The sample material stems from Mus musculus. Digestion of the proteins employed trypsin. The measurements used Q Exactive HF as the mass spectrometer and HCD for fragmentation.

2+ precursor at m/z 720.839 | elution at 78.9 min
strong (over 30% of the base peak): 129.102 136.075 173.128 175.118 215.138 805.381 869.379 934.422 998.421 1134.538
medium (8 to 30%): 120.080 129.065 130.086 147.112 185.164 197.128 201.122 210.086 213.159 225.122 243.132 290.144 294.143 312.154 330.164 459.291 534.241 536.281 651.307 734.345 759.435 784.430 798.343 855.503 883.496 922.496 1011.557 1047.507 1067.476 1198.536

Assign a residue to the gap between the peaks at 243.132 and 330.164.
For a gap of 87.032, the match is serine (S), with residue mass 87.032.

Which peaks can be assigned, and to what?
[(175.118, "y1"), (290.144, "y2"), (536.281, "y4"), (651.307, "y5"), (798.343, "y6"), (869.379, "y7"), (998.421, "y8"), (1198.536, "y10"), (243.132, "b2"), (330.164, "b3"), (734.345, "y6-CH4SO"), (805.381, "y7-CH4SO"), (934.422, "y8-CH4SO"), (1047.507, "y9-CH4SO"), (1134.538, "y10-CH4SO"), (225.122, "b2-H2O"), (312.154, "b3-H2O"), (215.138, "a2"), (173.128, "int(IS-CO)"), (201.122, "int(IS)"), (120.080, "Imm-F")]

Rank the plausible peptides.
* EISLEAM[Oxidation]DFVDR (confidence 99%)

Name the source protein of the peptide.
Titin (Ttn, A2ASS6), residues 33262 to 33273.

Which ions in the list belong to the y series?
y1, y2, y4, y5, y6, y7, y8 and y10.

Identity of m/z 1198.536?
The m/z 1198.536 peak is y10, meaning the last 10 residues (SLEAMDFVDR), charge 1+.